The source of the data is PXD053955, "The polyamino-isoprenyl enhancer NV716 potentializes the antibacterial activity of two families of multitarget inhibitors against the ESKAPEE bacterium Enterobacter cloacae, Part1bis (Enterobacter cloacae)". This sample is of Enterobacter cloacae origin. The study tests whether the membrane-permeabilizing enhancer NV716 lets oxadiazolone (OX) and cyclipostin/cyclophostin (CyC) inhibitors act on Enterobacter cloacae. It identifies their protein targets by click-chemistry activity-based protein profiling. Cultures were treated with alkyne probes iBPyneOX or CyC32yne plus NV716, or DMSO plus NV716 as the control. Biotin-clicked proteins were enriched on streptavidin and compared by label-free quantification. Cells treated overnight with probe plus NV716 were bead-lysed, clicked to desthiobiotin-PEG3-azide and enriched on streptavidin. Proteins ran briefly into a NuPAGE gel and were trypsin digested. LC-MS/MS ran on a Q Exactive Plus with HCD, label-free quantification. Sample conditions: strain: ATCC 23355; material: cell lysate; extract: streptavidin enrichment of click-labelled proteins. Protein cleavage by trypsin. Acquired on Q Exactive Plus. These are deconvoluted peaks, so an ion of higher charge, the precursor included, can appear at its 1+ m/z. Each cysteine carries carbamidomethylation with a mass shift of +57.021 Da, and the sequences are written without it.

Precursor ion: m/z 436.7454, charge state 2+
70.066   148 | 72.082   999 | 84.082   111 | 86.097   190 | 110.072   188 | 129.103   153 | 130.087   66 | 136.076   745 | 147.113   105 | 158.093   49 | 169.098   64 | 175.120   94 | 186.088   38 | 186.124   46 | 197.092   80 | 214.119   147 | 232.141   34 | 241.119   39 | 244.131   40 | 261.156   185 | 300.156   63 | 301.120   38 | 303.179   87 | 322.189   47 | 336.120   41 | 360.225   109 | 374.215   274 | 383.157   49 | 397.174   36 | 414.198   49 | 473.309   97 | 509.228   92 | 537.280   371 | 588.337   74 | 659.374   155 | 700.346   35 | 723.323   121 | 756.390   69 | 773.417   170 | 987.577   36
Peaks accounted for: V immonium 72.082, K-NH3 immonium 84.082, L/I immonium 86.097, y1-H2O 129.103, y1-NH3 130.087, y1 147.113, int. NA-CO 158.093, int. NA 186.088, a2 186.124, b2-NH3 197.092, b2 214.119, y2-NH3 244.131, y2 261.156, int. ADI 300.156, y3 360.225, b4-NH3 383.157, int. NADI 414.198, y4 473.309, y5 588.337, y6 659.374, y7-NH3 756.390, y7 773.417
Candidate: VNADIVNK (high)
PTMs: none
Chemical formula: C37H65N11O13
Mass error: -0.1 ppm
Matched intensity: 55%
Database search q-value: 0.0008
Measured neutral mass: 871.476 Da
Stretches of unproven order: none